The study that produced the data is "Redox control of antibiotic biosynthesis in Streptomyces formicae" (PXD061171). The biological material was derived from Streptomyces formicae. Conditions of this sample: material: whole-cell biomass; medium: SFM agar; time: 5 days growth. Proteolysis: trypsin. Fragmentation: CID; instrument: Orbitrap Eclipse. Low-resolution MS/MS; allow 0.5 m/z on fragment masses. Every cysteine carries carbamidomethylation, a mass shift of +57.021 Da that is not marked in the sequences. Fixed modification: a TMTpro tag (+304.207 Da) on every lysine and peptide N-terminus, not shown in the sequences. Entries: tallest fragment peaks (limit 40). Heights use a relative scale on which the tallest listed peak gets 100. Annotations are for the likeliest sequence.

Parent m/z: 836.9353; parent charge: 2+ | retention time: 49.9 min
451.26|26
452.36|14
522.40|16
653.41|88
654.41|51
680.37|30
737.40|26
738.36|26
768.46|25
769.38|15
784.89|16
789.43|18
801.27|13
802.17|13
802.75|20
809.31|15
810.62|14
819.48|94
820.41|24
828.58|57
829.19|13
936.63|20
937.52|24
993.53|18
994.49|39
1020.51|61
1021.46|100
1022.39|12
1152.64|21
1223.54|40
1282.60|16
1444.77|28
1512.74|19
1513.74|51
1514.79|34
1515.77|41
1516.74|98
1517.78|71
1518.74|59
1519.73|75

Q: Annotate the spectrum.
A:
| m/z | ion |
|---|---|
| 451.26 | y1 |
| 522.40 | y2 |
| 653.41 | y3 |
| 768.46 | y4 |
| 936.63 | y6 |
| 993.53 | y7 |
| 680.37 | b3 |
| 737.40 | b4 |
| 1020.51 | b7 |
| 769.38 | y4 isotope |

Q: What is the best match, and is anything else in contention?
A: SCQGPADMAK, near certain